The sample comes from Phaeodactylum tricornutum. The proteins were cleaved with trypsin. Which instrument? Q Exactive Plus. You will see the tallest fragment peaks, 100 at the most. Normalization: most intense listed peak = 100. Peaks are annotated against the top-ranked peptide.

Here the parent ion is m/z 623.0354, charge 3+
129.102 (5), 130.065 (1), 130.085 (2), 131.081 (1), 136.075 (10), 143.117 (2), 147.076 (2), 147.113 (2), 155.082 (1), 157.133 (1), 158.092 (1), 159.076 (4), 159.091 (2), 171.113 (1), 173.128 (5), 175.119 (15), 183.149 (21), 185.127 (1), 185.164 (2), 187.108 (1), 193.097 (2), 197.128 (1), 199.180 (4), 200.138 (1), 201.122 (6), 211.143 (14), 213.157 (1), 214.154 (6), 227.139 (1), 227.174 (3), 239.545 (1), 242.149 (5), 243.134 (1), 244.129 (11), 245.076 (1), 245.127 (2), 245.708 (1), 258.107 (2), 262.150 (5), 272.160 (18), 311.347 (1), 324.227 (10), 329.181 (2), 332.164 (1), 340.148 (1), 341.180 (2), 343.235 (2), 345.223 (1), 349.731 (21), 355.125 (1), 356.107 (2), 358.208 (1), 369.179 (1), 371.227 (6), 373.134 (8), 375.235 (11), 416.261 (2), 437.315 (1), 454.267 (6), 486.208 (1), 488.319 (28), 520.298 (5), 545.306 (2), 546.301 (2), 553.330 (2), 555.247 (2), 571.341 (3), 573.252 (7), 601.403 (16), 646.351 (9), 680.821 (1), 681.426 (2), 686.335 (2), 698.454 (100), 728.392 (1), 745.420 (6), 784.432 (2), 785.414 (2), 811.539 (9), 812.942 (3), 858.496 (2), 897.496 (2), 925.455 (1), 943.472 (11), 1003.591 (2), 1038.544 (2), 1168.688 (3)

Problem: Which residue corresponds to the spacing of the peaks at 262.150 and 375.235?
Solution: The peaks are 113.085 apart, matching leucine or isoleucine (L/I) with residue mass 113.084.

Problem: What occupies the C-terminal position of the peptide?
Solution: Arginine (R)

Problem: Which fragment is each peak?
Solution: 698.454: y6; 488.319: y4; 349.731: y6^2; 183.149: int(LP-28); 272.160: b3; 601.403: y5; 175.119: y1; 211.143: int(LP); 943.472: b9; 375.235: y3; 324.227: int(LLP); 811.539: y7; 373.134: int(QED); 371.227: b4; 214.154: int(LQ-28); 201.122: int(SL); 262.150: y2; 173.128: int(SL-28); 242.149: int(LQ); 159.076: b2; 199.180: int(LL-28); 227.174: int(LL); 571.341: b6; 1168.688: y10; 681.426: y6-17; 343.235: a4; 258.107: int(QE); 329.181: int(SLQ); 553.330: b6-18; 1038.544: b10-18; 245.127: y2-17; 143.117: int(GL-28); 187.108: int(VS); 171.113: int(GL); 245.076: int(ED); 158.092: y1-17; 925.455: b9-18; 355.125: int(QED-18); 358.208: y3-17; 437.315: int(LLPL); 131.081: a2

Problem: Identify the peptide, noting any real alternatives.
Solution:
1. TGLVSLQEDLLPLLISR (very high)

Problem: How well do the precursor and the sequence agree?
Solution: That is an error of +0.9 ppm, since the calculated m/z is 623.0348.